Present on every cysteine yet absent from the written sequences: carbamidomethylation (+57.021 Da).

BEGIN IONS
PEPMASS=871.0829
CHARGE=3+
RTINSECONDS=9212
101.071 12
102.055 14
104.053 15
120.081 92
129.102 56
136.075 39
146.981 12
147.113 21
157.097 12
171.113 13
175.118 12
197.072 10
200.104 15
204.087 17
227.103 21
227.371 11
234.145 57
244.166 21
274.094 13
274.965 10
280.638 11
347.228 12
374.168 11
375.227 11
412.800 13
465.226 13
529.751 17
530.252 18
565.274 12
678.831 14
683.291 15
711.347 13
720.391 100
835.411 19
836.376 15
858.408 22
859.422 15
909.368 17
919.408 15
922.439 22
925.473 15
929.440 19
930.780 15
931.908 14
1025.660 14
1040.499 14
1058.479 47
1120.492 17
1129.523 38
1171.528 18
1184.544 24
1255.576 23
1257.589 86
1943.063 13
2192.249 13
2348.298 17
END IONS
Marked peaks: Q immonium = 101.071 | E immonium = 102.055 | b2-NH3 2+ = 120.081 | y1-H2O = 129.102 | Y immonium = 136.075 | y1 = 147.113 | internal-VA = 171.113 | internal-AQ = 200.104 | internal-PE = 227.103 | y2 = 234.145 | y3 = 347.228 | internal-PEF = 374.168 | b7 2+ = 465.226 | b8 2+ = 529.751 | b8 2+ M+1 = 530.252 | b9 2+ = 565.274 | b11 2+ = 678.831 | b5 = 711.347 | y6 = 720.391 | y7 = 835.411 | b6 = 858.408 | y8 = 922.439 | b7 = 929.440 | b8-H2O = 1040.499 | b8 = 1058.479 | b9 = 1129.523 | y10 = 1184.544 | y11 = 1255.576 | b10 = 1257.589
Best hit: VREYYFAEAQVADFSDPEFISK (very strong, 99%)
PTMs: none; Calculated mass: 2610.2278 Da; Error: -0.4 ppm; Explained intensity: 69%; Cleavages seen: 14 of 21; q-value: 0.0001; Organism: Macaca mulatta; Precursor neutral mass: 2610.227 Da; Stretches of unproven order: V1-Y5, D13-F14, P17-F19

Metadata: The sample was taken from Macaca mulatta. Sample details: material: cerebrospinal fluid. Protease: trypsin. Fragmentation: HCD; instrument: Q Exactive.